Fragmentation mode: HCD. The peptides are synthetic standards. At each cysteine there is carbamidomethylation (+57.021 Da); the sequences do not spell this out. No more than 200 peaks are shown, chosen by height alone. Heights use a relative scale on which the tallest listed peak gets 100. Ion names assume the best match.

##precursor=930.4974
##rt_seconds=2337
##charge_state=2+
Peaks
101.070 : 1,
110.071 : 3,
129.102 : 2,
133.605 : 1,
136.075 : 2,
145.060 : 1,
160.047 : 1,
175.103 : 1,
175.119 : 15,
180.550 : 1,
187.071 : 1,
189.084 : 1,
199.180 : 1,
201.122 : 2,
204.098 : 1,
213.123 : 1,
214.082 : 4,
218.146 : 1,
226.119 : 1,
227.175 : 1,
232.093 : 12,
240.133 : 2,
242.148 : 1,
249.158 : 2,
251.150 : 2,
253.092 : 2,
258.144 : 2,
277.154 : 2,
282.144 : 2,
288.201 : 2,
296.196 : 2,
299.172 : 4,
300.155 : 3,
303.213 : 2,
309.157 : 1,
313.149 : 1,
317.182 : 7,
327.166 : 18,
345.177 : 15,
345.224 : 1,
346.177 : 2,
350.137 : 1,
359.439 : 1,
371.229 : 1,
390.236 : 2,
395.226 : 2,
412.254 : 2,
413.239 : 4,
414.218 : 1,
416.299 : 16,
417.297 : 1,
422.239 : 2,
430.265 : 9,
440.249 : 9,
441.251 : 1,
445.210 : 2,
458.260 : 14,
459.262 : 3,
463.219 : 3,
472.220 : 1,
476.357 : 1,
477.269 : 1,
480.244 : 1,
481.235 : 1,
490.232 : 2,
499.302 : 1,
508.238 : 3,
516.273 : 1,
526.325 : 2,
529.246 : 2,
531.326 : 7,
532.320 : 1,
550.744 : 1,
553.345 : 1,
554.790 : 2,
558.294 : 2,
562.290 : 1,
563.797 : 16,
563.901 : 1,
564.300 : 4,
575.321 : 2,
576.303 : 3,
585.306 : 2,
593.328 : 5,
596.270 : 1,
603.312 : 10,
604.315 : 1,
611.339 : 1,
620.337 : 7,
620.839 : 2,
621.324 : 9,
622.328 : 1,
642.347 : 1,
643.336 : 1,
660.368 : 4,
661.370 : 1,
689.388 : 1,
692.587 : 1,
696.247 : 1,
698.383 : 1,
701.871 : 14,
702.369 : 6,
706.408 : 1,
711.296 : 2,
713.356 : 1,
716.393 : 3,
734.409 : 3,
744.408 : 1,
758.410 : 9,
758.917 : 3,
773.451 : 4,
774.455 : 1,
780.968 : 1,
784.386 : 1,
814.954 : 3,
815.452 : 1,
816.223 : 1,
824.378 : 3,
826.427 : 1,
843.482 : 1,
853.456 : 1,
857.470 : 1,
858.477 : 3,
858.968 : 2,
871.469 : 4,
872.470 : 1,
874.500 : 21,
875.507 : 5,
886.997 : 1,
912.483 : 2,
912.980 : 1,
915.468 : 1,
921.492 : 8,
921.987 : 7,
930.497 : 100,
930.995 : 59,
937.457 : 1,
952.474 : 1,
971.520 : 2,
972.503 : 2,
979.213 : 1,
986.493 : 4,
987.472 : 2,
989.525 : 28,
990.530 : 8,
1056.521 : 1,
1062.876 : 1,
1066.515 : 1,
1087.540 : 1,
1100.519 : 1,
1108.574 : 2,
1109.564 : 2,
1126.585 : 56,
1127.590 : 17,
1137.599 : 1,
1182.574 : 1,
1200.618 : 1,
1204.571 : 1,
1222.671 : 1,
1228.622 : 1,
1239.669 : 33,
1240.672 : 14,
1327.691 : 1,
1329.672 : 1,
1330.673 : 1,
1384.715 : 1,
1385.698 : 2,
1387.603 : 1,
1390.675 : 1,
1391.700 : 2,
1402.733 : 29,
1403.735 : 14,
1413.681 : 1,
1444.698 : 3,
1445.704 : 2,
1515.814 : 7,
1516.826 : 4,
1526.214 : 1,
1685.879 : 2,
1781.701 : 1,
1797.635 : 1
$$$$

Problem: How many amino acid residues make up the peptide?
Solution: Number of residues: 16.

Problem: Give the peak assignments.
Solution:
110.071,immonium H
136.075,immonium Y
145.060,b2
175.119,y1
199.180,LL-28 internal
201.122,SL internal
204.098,a3
214.082,b3-18
227.175,LL internal
232.093,b3
240.133,GSL-18 internal
249.158,LY-28 internal
251.150,LH internal
253.092,HD internal
258.144,GSL internal
277.154,LY internal
303.213,y2
317.182,a4
327.166,b4-18
345.177,b4
346.177,b4 13C
371.229,GSLL internal
390.236,LLY internal
416.299,y3
430.265,a5
440.249,b5-18
441.251,b5-18 13C
458.260,b5
459.262,b5 13C
477.269,SLLY internal
531.326,y4
554.790,y9-18^2
563.797,y9^2
564.300,y9^2 13C
593.328,a6
603.312,b6-18
604.315,b6-18 13C
611.339,y10-18^2
620.337,y10^2
620.839,y10^2 13C
621.324,b6
622.328,b6 13C
643.336,y5-17
660.368,y5
661.370,y5 13C
701.871,y11^2
702.369,y11^2 13C
716.393,b7-18
734.409,b7
758.410,y12^2
758.917,y12^2 13C
773.451,y6
774.455,y6 13C
814.954,y13^2
815.452,y13^2 13C
853.456,b8-18
857.470,y7-17
858.477,y14^2
871.469,b8
872.470,b8 13C
874.500,y7
875.507,y7 13C
921.492,parent-18^2
921.987,parent-18^2 13C
930.497,parent^2
930.995,parent^2 13C
971.520,y8-18
972.503,y8-17
986.493,b9
989.525,y8
990.530,y8 13C
1087.540,b10
1108.574,y9-18
1109.564,y9-17
1126.585,y9
1127.590,y9 13C
1200.618,b11
1239.669,y10
1240.672,y10 13C
1329.672,b12
1330.673,b12 13C
1384.715,y11-18
1385.698,y11-17
1402.733,y11
1403.735,y11 13C
1444.698,b13
1445.704,b13 13C
1515.814,y12
1516.826,y12 13C
1685.879,b15

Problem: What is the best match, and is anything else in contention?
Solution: {"SGSLLYLHDTLEDIKR": "99%"}